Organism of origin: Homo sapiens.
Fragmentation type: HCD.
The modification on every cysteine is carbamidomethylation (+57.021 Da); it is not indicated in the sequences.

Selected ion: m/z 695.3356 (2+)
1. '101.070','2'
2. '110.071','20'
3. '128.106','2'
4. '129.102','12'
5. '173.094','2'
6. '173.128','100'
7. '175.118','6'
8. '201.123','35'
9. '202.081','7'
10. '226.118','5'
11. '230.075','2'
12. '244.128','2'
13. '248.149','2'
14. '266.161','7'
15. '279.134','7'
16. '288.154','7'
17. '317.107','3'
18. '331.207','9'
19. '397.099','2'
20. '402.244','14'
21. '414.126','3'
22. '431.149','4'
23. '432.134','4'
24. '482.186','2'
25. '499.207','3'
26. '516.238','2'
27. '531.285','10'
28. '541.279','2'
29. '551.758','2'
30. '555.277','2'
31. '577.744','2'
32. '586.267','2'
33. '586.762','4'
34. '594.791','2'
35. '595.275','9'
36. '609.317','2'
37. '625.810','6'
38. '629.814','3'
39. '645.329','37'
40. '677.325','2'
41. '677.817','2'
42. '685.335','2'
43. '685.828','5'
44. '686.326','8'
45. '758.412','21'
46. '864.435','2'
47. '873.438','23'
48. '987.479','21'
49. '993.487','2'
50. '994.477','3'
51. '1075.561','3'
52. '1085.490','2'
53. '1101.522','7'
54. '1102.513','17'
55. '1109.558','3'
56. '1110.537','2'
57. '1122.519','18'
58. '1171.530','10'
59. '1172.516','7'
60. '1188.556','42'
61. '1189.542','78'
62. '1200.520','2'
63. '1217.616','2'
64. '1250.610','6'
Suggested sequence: TVSN(+0.98)NDINEAGVR - very high
Molecular formula: C55H92N18O24
Calculated monoisotopic mass: 1388.6532 Da
Precursor error: +2.5 ppm
Share of listed intensity explained: 69%
Backbone bonds with an ion: 10 of 12
Residues whose order the peaks leave open: T1-V2, G11-V12
Annotation:
173.128: a2
175.118: y1
201.123: b2
202.081: int(N(+0.98)N-CO)
230.075: int(N(+0.98)N)
288.154: b3
317.107: int(SN(+0.98)N)
331.207: y3
402.244: y4
432.134: int(SN(+0.98)ND)
531.285: y5
551.758: y10²⁺
586.267: y11-H2O²⁺
586.762: y11-NH3²⁺
595.275: y11²⁺
645.329: y6
686.326: parent-H2O²⁺
758.412: y7
873.438: y8
987.479: y9
1085.490: y10-NH3
1102.513: y10
1171.530: y11-H2O
1172.516: y11-NH3
1189.542: y11